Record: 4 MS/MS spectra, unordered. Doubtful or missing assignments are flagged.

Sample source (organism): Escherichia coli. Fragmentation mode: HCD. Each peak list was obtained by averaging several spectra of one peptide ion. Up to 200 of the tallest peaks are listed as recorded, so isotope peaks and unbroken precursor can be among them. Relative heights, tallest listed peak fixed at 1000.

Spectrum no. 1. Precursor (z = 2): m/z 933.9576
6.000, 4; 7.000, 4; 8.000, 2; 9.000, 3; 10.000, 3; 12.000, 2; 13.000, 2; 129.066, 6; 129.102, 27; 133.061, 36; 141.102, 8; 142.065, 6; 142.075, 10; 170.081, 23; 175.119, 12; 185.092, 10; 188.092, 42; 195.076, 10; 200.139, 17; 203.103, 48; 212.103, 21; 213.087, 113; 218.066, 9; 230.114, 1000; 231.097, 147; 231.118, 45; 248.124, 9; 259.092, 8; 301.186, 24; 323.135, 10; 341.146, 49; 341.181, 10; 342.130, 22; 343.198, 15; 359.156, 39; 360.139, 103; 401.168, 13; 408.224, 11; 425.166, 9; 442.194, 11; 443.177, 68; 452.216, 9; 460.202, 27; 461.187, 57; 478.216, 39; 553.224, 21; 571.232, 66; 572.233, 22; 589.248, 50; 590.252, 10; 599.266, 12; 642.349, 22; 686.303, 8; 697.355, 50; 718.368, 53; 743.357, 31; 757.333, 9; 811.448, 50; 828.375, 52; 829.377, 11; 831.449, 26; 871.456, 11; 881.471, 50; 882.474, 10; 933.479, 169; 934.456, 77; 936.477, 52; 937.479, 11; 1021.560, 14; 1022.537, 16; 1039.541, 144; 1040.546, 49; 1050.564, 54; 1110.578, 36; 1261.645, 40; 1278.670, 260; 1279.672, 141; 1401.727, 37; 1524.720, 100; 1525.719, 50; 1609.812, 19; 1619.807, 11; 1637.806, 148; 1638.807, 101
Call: TEQTQ(deam)PAAPAKPTSDIPN
Confidence: 0.65
Other possibilities: TEQ(deam)TQPAAPAKPTSDIPN, 0.35
The doubt is over which residue is modified.
Source protein: Protein-export membrane protein SecG (secG, P0AG99); Residues: 93-110
Interpreted peaks (best match): 133.06 [y1+], 200.14 [AK internal], 203.10 [a2+], 212.10 [y2-H2O+], 213.09 [b2-H2O+], 230.11 [y2+], 231.10 [b2+], 231.12 [y2+ M+1], 341.15 [b3-H2O+], 342.13 [b3-NH3+], 343.20 [y3+], 359.16 [b3+], 401.17 [PTSD internal], 408.22 [PAAPA internal], 442.19 [b4-H2O+], 443.18 [b4-NH3+], 460.20 [b4+], 571.23 [b5-H2O+], 572.23 [b5-H2O+ M+1], 589.25 [b5+], 590.25 [b5+ M+1], 686.30 [b6+], 743.36 [y7+], 757.33 [b7+], 828.38 [b8+], 829.38 [b8+ M+1], 871.46 [y8+], 1039.54 [y10+], 1040.55 [y10+ M+1], 1110.58 [y11+], 1261.65 [y13-NH3+], 1278.67 [y13+], 1279.67 [y13+ M+1], 1524.72 [b15+], 1525.72 [b15+ M+1], 1609.81 [a16+], 1637.81 [b16+], 1638.81 [b16+ M+1]

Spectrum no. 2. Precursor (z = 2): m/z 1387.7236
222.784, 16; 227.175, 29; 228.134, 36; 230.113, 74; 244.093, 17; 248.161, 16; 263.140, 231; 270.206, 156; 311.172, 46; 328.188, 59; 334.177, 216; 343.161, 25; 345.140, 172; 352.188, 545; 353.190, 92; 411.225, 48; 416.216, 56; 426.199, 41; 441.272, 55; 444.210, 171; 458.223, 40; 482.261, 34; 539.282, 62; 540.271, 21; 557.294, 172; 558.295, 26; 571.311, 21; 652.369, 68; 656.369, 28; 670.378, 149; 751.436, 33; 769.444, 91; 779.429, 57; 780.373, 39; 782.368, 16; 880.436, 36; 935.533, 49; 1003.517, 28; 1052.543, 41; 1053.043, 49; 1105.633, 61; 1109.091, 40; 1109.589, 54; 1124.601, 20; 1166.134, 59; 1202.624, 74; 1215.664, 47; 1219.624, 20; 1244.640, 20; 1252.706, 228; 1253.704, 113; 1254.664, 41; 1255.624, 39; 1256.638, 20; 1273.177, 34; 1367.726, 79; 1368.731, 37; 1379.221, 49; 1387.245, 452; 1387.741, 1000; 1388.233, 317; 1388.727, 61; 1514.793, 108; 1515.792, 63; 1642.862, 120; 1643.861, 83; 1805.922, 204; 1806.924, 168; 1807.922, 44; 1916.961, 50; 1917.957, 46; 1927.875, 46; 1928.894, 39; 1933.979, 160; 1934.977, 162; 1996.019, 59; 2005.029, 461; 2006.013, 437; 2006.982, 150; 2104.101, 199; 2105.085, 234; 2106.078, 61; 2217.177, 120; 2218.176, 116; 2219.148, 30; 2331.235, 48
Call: TQDVLLVAQ(deam)YQFDFGLRPSIAYTK
Confidence: 0.99
Other possibilities: n/a
Mods: deamidation on Q9; Chemical formula: C129H196N30O38; Source protein: Outer membrane porin F (ompF, P02931); Residues: 276-299
Interpreted peaks: 227.18 [LL internal], 230.11 [b2+], 244.09 [QD internal], 248.16 [y2+], 328.19 [DVL internal], 343.16 [QDV internal], 345.14 [b3+], 411.23 [y3+], 416.22 [a4+], 426.20 [b4-H2O+], 441.27 [DVLL internal], 444.21 [b4+], 482.26 [y4+], 539.28 [b5-H2O+], 540.27 [b5-NH3+], 557.29 [b5+], 558.30 [b5+ M+1], 652.37 [b6-H2O+], 670.38 [b6+], 751.44 [b7-H2O+], 769.44 [b7+], 779.43 [y7+], 935.53 [y8+], 1105.63 [y10+], 1166.13 [y20++], 1215.66 [y21++], 1252.71 [y11+], 1253.70 [y11+ M+1], 1255.62 [b22-NH3++], 1273.18 [y22++], 1367.73 [y12+], 1368.73 [y12+ M+1], 1379.22 [precursor-NH3++], 1387.74 [precursor++], 1388.23 [precursor++ M+1], 1388.73 [precursor++ M+2], 1514.79 [y13+], 1515.79 [y13+ M+1], 1642.86 [y14+], 1643.86 [y14+ M+1], 1805.92 [y15+], 1806.92 [y15+ M+1], 1807.92 [y15+ M+2], 1916.96 [y16-H2O+], 1917.96 [y16-H2O+ M+1], 1996.02 [b17+], 2331.24 [y20+]

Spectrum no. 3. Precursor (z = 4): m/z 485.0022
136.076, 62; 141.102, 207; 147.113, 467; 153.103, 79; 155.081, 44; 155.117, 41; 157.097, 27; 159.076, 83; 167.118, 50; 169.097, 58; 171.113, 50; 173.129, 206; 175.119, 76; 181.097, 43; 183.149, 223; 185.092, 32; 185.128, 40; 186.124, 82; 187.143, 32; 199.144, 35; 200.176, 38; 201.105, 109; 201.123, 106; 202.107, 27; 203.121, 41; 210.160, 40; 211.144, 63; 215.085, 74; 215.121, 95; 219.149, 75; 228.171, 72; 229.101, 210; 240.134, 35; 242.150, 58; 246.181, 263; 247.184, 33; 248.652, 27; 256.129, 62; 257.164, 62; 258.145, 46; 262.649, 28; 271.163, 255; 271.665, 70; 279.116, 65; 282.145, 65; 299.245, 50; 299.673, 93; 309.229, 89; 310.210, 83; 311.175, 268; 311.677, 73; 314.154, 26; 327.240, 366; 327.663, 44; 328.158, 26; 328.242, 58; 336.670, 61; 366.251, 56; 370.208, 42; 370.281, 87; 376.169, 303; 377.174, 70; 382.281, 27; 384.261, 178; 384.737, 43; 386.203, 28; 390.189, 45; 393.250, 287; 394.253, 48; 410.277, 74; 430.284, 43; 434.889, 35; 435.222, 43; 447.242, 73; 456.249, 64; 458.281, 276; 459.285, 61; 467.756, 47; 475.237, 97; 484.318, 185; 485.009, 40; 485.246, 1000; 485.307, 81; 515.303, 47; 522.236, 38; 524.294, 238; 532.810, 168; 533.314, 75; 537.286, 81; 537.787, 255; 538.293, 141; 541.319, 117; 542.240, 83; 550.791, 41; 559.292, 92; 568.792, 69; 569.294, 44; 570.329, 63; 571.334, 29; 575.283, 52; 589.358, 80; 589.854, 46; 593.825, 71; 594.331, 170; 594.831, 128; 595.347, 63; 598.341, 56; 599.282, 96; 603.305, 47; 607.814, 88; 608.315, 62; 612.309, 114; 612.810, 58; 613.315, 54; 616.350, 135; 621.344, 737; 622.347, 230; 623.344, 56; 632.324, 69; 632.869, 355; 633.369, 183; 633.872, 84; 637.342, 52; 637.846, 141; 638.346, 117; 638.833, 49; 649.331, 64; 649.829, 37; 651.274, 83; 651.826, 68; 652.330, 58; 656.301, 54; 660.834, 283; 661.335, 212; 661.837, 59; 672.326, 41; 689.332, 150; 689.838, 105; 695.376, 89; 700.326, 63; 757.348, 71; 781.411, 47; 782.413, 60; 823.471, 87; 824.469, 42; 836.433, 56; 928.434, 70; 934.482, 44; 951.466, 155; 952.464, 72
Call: KVVMTGPSK(cm)DNTPMFVK
Confidence: 0.99
Other possibilities: n/a
Mods: carboxymethylation on K9; Chemical formula: C85H141N21O26S2; Source protein: Glyceraldehyde-3-phosphate dehydrogenase A (gapA, P0A9B2); Residues: 116-132
Interpreted peaks: 147.11 [y1+], 155.12 [b3-H2O++], 200.18 [a2+], 210.16 [b2-H2O+], 211.14 [b2-NH3+], 228.17 [b2+], 246.18 [y2+], 247.18 [y2+ M+1], 256.13 [TGP internal], 262.65 [y4++], 271.16 [b5-H2O++], 271.67 [b5-H2O++ M+1], 299.25 [a3+], 299.67 [b6-H2O++], 309.23 [b3-H2O+], 310.21 [b3-NH3+], 311.18 [y5++], 311.68 [y5++ M+1], 327.24 [b3+], 328.24 [b3+ M+1], 376.17 [PMF internal], 377.17 [PMF internal M+1], 393.25 [y3+], 394.25 [y3+ M+1], 430.28 [a4+], 458.28 [b4+], 459.29 [b4+ M+1], 475.24 [PMFV internal], 485.01 [precursor++++], 524.29 [y4+], 541.32 [b5-H2O+], 598.34 [b6-H2O+], 616.35 [b6+], 621.34 [y5+], 622.35 [y5+ M+1], 623.34 [y5+ M+2], 836.43 [y7+], 951.47 [y8+], 952.46 [y8+ M+1]

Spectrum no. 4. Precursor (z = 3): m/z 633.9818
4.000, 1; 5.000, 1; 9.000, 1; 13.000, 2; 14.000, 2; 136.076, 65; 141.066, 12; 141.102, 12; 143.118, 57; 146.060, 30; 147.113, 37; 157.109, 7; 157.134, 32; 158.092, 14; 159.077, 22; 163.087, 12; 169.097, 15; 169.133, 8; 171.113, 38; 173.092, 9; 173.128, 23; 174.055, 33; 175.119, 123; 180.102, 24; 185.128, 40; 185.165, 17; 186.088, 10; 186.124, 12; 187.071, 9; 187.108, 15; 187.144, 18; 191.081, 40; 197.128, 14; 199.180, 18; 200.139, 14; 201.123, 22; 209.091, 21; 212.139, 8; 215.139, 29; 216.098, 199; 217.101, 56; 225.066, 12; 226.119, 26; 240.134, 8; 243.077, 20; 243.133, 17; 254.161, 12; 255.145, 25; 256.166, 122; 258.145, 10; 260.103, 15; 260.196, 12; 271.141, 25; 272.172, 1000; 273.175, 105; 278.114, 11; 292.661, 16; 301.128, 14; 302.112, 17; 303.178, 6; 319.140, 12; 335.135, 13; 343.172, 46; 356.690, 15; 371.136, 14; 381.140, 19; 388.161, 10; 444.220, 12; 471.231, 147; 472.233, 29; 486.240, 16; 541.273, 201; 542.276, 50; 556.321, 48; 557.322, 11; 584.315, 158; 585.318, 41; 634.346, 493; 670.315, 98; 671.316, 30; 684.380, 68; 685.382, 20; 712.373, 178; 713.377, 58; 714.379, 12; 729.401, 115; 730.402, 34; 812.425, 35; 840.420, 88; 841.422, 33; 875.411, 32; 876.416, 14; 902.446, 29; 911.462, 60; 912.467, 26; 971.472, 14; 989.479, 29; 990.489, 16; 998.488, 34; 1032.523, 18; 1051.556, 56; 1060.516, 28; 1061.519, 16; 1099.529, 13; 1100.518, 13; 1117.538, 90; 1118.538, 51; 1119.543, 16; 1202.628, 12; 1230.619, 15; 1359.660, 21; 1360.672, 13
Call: RADQIQW(kyn)SAGIEPGDPR
Confidence: 0.99
Other possibilities: n/a
Mods: oxidation to kynurenine on W7; Chemical formula: C80H126N26O28; Source protein: Isocitrate lyase (aceA, P0A9G6); Residues: 130-146
Interpreted peaks: 141.07 [SA-H2O internal], 143.12 [GI-CO internal], 157.11 [y1-H2O+], 158.09 [y1-NH3+], 159.08 [SA internal], 163.09 [b3-H2O++], 171.11 [GI internal], 175.12 [y1+], 187.07 [AD internal], 215.14 [IE-CO internal], 216.10 [SAG internal], 217.10 [SAG internal M+1], 243.13 [IE internal], 254.16 [y2-H2O+], 255.15 [y2-NH3+], 260.10 [W(kyn)S-H2O internal], 271.14 [y5++], 272.17 [y2+], 273.18 [y2+ M+1], 278.11 [W(kyn)S internal], 292.66 [b5++], 319.14 [QW(kyn) internal], 343.17 [b3+], 356.69 [b6++], 444.22 [y4+], 471.23 [b4+], 472.23 [b4+ M+1], 486.24 [b8-H2O++], 541.27 [y5+], 542.28 [y5+ M+1], 556.32 [a5+], 557.32 [a5+ M+1], 584.32 [b5+], 585.32 [b5+ M+1], 670.32 [y6+], 671.32 [y6+ M+1], 684.38 [a6+], 685.38 [a6+ M+1], 712.37 [b6+], 713.38 [b6+ M+1], 714.38 [b6+ M+2], 840.42 [y8+], 841.42 [y8+ M+1], 902.45 [b7+], 911.46 [y9+], 912.47 [y9+ M+1], 971.47 [b8-H2O+], 989.48 [b8+], 990.49 [b8+ M+1], 998.49 [y10+], 1032.52 [a9+], 1060.52 [b9+], 1061.52 [b9+ M+1], 1099.53 [b10-H2O+], 1100.52 [b10-NH3+], 1117.54 [b10+], 1118.54 [b10+ M+1], 1119.54 [b10+ M+2], 1202.63 [a11+], 1230.62 [b11+], 1359.66 [b12+], 1360.67 [b12+ M+1]